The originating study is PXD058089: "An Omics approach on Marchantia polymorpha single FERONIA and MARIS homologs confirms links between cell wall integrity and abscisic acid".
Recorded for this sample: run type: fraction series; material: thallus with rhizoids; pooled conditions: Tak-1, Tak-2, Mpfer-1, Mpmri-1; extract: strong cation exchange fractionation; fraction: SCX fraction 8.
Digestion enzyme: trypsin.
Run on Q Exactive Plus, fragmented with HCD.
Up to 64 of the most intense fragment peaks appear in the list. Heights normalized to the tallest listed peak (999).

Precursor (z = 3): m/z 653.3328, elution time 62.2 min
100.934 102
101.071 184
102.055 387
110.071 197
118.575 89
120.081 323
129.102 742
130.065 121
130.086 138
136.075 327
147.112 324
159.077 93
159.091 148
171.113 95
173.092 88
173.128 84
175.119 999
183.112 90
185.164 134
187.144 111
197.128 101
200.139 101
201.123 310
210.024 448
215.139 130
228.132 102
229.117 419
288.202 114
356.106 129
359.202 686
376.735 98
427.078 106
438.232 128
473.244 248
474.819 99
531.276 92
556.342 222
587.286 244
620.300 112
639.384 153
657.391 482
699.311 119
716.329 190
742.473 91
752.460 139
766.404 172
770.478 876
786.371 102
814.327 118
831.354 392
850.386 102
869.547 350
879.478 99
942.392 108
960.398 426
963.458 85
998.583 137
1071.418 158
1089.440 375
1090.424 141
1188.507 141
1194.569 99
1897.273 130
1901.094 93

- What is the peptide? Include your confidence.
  {"KGLSGITIVEEDENNPSR": "high"}

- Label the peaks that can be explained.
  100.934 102 ?
101.071 184 ?
102.055 387 immonium E
110.071 197 ?
118.575 89 ?
120.081 323 ?
129.102 742 ?
130.065 121 ?
130.086 138 ?
136.075 327 ?
147.112 324 ?
159.077 93 ?
159.091 148 ?
171.113 95 internal GL
173.092 88 ?
173.128 84 internal LS-28
175.119 999 y1
183.112 90 internal LS-18
185.164 134 ?
187.144 111 internal IT-28
197.128 101 internal IT-18
200.139 101 ?
201.123 310 internal LS
210.024 448 ?
215.139 130 internal IT
228.132 102 ?
229.117 419 internal VE
288.202 114 ?
356.106 129 ?
359.202 686 y3
376.735 98 b8-18(2+)
427.078 106 ?
438.232 128 ?
473.244 248 y4
474.819 99 ?
531.276 92 ?
556.342 222 b6
587.286 244 y5
620.300 112 ?
639.384 153 b7-18
657.391 482 b7
699.311 119 ?
716.329 190 y6
742.473 91 ?
752.460 139 b8-18
766.404 172 ?
770.478 876 b8
786.371 102 ?
814.327 118 y7-17
831.354 392 y7
850.386 102 ?
869.547 350 b9
879.478 99 ?
942.392 108 y8-18
960.398 426 y8
963.458 85 ?
998.583 137 b10
1071.418 158 ?
1089.440 375 y9
1090.424 141 ?
1188.507 141 y10
1194.569 99 ?
1897.273 130 ?
1901.094 93 ?

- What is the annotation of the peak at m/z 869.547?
  The ion observed at m/z 869.547 is b9. It represents the first 9 residues (KGLSGITIV), charge 1+.